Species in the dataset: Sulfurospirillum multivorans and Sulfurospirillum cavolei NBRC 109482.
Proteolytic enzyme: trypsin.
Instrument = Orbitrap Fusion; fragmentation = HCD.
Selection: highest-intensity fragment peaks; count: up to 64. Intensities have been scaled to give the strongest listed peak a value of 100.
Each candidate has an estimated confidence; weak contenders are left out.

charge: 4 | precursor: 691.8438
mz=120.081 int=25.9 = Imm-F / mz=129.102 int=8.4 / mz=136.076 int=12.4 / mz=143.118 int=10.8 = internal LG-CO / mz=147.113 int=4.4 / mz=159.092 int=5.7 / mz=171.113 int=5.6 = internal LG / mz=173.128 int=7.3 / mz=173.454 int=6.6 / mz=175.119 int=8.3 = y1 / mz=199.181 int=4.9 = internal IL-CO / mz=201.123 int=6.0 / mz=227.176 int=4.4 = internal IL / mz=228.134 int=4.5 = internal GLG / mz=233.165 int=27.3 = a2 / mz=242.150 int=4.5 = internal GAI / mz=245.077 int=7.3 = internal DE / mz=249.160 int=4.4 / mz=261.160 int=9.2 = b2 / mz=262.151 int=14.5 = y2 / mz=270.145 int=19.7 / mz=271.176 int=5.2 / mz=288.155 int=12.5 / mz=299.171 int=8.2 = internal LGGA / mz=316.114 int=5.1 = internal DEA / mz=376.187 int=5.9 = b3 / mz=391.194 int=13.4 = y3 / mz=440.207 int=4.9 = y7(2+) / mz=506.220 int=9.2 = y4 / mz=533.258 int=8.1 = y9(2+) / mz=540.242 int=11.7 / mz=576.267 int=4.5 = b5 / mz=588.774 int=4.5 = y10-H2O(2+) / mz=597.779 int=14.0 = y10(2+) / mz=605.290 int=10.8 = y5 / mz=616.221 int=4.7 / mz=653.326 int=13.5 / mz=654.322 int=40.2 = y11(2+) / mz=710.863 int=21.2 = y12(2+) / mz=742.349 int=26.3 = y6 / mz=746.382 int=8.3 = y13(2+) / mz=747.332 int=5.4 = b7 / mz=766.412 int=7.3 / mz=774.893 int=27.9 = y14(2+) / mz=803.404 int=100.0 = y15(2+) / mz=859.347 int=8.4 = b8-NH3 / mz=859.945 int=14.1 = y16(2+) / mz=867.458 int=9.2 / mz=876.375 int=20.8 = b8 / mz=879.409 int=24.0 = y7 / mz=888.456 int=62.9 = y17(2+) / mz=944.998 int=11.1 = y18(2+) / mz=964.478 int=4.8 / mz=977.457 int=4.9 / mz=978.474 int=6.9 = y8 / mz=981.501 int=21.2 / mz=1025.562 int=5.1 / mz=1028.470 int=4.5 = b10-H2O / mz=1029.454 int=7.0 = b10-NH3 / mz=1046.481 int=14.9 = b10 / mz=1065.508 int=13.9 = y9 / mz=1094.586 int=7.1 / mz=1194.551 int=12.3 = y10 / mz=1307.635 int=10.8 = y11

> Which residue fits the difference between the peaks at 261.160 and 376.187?
The gap comes to 115.027. The residue that fits is aspartate (D), residue mass 115.027.

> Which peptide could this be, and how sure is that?
FLDEAGNELGLGGAILESVHHVDESR
Probability: 0.99

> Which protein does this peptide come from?
Glycerate kinase (glxK, A0AA86E119, Sulfurospirillum multivorans), residues 153 to 178.